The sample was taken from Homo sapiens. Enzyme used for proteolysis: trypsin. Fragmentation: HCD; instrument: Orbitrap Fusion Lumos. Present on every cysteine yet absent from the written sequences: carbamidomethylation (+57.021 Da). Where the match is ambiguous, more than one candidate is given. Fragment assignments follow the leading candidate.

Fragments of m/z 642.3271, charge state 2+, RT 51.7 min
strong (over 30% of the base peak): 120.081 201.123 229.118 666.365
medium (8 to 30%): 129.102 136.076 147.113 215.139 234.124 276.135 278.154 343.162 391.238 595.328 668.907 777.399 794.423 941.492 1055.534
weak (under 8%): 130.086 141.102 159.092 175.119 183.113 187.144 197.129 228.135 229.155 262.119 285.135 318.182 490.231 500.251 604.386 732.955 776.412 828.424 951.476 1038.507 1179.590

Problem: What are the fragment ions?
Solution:
m/z 120.081: Imm-F
m/z 129.102: y1-H2O
m/z 130.086: y1-NH3
m/z 147.113: y1
m/z 201.123: a2
m/z 228.135: LN internal
m/z 229.118: b2
m/z 234.124: NF-CO internal
m/z 262.119: NF internal
m/z 276.135: FQ internal
m/z 278.154: y2
m/z 318.182: GFL internal
m/z 343.162: b3
m/z 391.238: y3
m/z 490.231: b4
m/z 595.328: y5
m/z 666.365: y6
m/z 777.399: y7-NH3
m/z 794.423: y7
m/z 941.492: y8
m/z 1038.507: y9-NH3
m/z 1055.534: y9

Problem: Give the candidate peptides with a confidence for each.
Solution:
1. DLNFQAGFLMK [99%]

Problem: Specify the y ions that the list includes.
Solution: y1, y2, y3, y5, y6, y7, y8 and y9.

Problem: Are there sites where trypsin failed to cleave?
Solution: No missed sites.